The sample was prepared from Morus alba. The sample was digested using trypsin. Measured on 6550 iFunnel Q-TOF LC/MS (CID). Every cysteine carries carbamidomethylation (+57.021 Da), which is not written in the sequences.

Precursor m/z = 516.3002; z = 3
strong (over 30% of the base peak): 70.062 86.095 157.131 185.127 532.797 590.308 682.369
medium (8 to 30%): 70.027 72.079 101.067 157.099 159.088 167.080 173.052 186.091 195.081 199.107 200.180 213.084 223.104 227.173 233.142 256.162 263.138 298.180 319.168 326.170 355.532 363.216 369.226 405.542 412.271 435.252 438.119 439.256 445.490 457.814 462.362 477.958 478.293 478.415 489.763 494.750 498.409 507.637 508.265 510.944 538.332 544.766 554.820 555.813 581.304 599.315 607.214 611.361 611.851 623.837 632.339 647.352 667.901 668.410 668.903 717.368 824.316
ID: not identified